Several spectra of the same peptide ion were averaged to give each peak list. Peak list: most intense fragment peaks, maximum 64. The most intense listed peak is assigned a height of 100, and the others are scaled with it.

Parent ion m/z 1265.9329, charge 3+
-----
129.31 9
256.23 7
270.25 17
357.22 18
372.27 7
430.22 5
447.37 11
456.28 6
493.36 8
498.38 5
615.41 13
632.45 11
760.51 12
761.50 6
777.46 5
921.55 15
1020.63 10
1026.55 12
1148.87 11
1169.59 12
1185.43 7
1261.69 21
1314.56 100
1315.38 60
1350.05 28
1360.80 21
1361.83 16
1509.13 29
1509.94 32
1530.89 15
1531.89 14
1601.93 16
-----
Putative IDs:
- STVSYLEGC[Carbamidomethyl]TAPAYDSNQLHAAVVELVC[Carbamidomethyl]ENGAEIK	90%
Mods: carbamidomethylation on C9 and carbamidomethylation on C28
Molecular formula: C162H255N43O58S2
Calculated mass: 3794.7768 Da
Bonds covered: 9 of 34
Annotation: 270.25: b3-H2O, 357.22: b4-H2O, 372.27: y3-NH3, 760.51: y7, 761.50: y7 M+1, 1020.63: b19-H2O 2+, 1148.87: y21 2+, 1169.59: b11, 1261.69: y11, 1314.56: y24 2+, 1350.05: y25 2+, 1360.80: y12, 1361.83: y12 M+1, 1509.13: y28 2+, 1509.94: b28-H2O 2+, 1530.89: y14, 1531.89: y14 M+1, 1601.93: y15

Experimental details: The sample derives from Zea mays. MS2 fragmentation method: HCD. Fragments were measured at unit resolution, so match them within 0.5 m/z.